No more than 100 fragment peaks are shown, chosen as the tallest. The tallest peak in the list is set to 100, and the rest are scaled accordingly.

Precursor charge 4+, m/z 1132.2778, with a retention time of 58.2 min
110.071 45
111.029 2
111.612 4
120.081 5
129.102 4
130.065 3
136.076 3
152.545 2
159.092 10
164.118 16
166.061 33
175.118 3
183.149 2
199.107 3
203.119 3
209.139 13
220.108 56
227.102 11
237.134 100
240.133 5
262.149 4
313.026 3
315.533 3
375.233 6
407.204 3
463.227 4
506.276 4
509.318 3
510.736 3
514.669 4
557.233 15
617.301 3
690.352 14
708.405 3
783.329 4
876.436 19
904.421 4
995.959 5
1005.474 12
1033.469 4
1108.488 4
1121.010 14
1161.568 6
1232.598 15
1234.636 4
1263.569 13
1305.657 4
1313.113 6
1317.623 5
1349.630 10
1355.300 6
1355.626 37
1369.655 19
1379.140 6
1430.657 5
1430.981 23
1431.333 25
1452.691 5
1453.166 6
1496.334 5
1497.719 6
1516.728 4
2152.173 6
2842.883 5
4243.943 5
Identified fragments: 175.118 = y(1) +R | 262.149 = y(2) +S | 375.233 = y(3) +L | 690.352 = y(5) +WE | 876.436 = y(6) +W | 1005.474 = y(7) +E | 1232.598 = y(9) +VQ | 1369.655 = y(10) +H | 1497.719 = y(11) +Q | 995.959 = y(15)++ | 1121.010 = y(17)++ +SY | 1263.569 = y(20)++ +GEV | 1313.113 = y(21)++ +V | 1355.300 = y(33)+++ | 1430.657 = y(35)+++ +PE | 237.134 = b(2) +VH | 463.227 = b(4) +PE | 617.301 = b(6) +PG | 904.421 = b(8) +TW | 209.139 = a(2) | 199.107 = PE-CO internal | 227.102 = PE internal | 506.276 = KFMV internal | 557.233 = PGTWD internal | 110.071 = immonium H | 120.081 = immonium F | 136.076 = immonium Y | 159.092 = immonium W | 1430.981 = y(35)+++ isotope
Peptide: VHPEPGTWDSFLEKFMVGEVSYGSWYQHVQEWWELSR, 0.90
Monoisotopic mass: 4525.0902 Da; Bond coverage: 17 of 36; Observed mass: 4525.082 Da

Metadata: This sample is of Homo sapiens origin. The sample was digested using trypsin. Method used for fragmentation: HCD.